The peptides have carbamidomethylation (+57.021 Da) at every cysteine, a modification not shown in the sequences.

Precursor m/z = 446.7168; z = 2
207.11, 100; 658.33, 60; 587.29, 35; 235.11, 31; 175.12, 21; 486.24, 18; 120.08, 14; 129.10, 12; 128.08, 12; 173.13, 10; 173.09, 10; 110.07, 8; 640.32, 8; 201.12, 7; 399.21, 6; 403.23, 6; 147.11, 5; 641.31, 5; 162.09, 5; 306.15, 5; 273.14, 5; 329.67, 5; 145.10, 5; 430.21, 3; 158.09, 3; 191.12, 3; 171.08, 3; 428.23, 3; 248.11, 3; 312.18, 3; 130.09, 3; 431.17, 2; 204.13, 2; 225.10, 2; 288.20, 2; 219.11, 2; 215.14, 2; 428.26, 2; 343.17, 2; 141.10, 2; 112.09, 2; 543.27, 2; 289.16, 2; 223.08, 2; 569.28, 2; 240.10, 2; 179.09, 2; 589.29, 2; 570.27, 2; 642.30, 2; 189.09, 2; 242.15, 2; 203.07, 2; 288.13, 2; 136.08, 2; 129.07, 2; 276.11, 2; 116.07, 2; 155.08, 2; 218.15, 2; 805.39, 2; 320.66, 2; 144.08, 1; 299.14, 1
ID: unidentified

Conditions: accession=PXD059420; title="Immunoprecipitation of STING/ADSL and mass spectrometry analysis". Sample species: Homo sapiens. Experimental condition: strain: BT-549; material: cells; genotype: Flag-STING expression; treatment: anti-Flag immunoprecipitation. The protease used was trypsin. Data were collected with HCD fragmentation on LTQ Orbitrap Elite.